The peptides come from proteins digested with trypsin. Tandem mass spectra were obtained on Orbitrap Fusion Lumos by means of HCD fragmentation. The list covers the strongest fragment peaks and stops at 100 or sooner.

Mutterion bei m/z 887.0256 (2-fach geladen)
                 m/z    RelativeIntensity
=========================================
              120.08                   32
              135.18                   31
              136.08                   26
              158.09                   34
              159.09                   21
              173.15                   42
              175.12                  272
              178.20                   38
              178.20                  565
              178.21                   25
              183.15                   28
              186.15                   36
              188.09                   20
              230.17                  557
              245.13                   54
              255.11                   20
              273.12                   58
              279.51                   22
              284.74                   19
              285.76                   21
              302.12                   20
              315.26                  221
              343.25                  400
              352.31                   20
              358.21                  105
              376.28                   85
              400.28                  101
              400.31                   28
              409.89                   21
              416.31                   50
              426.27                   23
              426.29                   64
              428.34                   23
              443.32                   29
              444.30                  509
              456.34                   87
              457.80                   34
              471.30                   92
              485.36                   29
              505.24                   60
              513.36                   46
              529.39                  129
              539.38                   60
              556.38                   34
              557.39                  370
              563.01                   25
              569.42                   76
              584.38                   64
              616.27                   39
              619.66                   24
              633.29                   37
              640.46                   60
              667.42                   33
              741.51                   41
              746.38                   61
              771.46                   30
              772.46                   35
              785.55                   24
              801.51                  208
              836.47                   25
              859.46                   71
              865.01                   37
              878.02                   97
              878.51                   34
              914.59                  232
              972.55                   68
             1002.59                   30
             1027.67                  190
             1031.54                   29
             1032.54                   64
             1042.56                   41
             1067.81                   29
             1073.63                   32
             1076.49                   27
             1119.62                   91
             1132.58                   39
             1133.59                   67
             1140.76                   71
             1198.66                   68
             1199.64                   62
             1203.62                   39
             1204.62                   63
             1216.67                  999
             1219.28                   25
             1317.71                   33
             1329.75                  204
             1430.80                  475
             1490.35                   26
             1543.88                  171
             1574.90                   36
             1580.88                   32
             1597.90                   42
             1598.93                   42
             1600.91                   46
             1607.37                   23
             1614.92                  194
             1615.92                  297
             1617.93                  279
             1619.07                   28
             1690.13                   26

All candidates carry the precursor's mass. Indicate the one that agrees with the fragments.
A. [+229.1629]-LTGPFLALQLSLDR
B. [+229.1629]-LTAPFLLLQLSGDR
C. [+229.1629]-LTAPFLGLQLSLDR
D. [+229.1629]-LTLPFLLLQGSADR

D, that is, [+229.1629]-LTLPFLLLQGSADR. b and y ions with a match: 6 for A, 6 for B, 6 for C and 18 for D.

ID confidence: firm, 99%
Peak assignments: 120.08 immonium F; 158.09 y1-NH3; 175.12 y1; 230.17 cleaved tag; 245.13 int(PF); 273.12 y2-NH3; 315.26 a1; 343.25 b1; 358.21 int(LPF); 416.31 a2; 426.29 b2-H2O; 444.30 b2; 471.30 int(LPFL); 505.24 y5; 529.39 a3; 539.38 b3-H2O; 557.39 b3; 584.38 int(PFLLL); 616.27 y6-NH3; 633.29 y6; 746.38 y7; 801.51 b5; 859.46 y8; 878.02 p-H2O++; 878.51 p-NH3++; 914.59 b6; 972.55 y9; 1027.67 b7; 1119.62 y10; 1140.76 b8; 1198.66 y11-H2O; 1199.64 y11-NH3; 1216.67 y11; 1329.75 y12; 1430.80 y13; 1598.93 b13